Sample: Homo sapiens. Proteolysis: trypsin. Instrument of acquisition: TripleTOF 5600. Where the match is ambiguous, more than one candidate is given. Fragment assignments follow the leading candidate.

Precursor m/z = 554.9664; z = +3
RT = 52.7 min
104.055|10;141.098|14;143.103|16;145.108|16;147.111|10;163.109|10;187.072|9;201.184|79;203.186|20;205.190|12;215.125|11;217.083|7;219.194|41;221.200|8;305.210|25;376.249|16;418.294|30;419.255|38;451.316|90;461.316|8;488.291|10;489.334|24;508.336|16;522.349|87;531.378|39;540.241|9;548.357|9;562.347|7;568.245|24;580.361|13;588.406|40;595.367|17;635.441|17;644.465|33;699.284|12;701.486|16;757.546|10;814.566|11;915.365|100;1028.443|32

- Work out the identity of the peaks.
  {"y1+ +K(itraq8)": 451.32, "y2+ +A": 522.35, "y3+ +L": 635.44, "b1+ +(itraq8)-N": 419.26, "b2+ +C(mmts)": 568.25, "b3+ +M": 699.28, "b5+ +TD": 915.37, "b6+ +L": 1028.44, "Imm-M": 104.06, "cleaved tag": 305.21}

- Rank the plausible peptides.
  {"(itraq8)-NC(mmts)MTDLLAK(itraq8)": 0.99}